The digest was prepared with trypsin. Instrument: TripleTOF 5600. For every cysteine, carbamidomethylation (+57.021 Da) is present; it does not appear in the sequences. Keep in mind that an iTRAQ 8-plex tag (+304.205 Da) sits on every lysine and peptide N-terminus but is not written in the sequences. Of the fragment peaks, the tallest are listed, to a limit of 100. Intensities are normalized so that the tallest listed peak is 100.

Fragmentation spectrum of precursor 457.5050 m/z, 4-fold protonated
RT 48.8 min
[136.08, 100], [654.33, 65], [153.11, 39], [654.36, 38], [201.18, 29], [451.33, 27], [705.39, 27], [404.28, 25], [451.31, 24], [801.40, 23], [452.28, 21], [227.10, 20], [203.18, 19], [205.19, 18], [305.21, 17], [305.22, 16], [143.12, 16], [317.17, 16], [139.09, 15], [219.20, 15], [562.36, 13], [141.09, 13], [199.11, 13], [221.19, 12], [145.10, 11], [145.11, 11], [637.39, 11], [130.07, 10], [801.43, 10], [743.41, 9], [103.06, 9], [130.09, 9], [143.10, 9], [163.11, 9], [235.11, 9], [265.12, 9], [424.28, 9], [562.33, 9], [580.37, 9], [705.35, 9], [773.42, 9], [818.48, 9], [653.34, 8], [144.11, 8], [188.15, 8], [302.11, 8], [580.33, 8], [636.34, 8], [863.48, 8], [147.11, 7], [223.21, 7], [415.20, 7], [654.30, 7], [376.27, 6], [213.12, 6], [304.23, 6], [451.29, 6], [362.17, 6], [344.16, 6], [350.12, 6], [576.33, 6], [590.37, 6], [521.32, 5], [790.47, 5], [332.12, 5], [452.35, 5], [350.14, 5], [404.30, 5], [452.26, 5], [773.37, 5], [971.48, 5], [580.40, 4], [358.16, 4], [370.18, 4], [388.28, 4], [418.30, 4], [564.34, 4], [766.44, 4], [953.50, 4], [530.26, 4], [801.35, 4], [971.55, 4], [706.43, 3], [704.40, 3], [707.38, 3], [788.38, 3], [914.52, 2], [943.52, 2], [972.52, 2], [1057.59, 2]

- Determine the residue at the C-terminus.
  Lysine, i.e. K.

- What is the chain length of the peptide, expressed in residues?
  It contains 10 residues.

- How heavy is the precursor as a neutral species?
  (m/z − 1.00728) × 4 = 1825.991 Da.

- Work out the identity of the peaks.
  136.08 [Imm-Y], 424.28 [a1], 451.31 [y1], 452.28 [b1], 562.36 [y2-H2O], 580.37 [y2], 636.34 [b3-H2O], 654.33 [b3], 743.41 [y3], 801.40 [b4], 953.50 [b6-H2O]

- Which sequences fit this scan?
  1. FSDFLGLYEK, 98%

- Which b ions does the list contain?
  b1, b3 and b4.

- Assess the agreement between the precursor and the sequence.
  Compared with the calculated m/z (457.5092), the error amounts to -9.1 ppm.

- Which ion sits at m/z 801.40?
  m/z 801.40 corresponds to b4, i.e. the first 4 residues (FSDF), charge 1+.